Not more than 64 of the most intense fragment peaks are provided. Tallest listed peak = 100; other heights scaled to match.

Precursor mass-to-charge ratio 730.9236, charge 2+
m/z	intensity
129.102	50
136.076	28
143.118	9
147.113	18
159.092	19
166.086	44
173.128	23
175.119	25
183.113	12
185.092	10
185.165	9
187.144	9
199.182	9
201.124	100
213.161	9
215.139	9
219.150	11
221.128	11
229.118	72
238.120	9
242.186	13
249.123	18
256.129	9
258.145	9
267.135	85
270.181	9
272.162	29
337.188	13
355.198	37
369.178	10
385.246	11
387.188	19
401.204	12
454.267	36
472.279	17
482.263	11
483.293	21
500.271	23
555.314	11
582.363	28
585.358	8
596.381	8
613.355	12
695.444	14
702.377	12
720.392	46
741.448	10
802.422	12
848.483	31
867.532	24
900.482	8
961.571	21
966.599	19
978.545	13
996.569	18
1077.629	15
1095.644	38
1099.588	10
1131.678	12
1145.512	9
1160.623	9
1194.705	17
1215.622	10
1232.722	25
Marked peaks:
y1 166.09
y2 267.14
y7 720.39
y8 848.48
y9 961.57
y11 1131.68
y12 1232.72
b2 229.12
b4 387.19
b5 500.27
b6 613.36
b7 741.45
b10 996.57
b11 1095.64
b12 1194.71
y2-H2O 249.12
y7-H2O 702.38
y9-H2O^2+ 472.28
b4-H2O 369.18
b5-H2O 482.26
b11-H2O 1077.63
a2 201.12
a6 585.36
int(PGT-H2O) 238.12
int(LK) 242.19
int(PGT) 256.13
int(GTV) 258.15
int(TGI) 272.16
int(PGTV) 355.20
int(TGIL) 385.25
int(ETGI) 401.20
int(PGTVV) 454.27
int(PGTVVT) 555.31
Candidates, best first:
1. VETGILKPGTVVTF (99%)
Modified residues: none
Molecular formula: C68H113N15O20
Error: +2.7 ppm
Backbone bonds with an ion: 10 of 13
Measured neutral mass: 1459.833 Da
Cleavage: one end was not made by the enzyme
Order not shown by the fragments: V1-E2, P8-T10

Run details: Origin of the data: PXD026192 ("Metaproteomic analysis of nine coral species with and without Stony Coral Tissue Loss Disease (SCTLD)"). The sample was digested using trypsin. The instrument in this experiment was Orbitrap Fusion Lumos.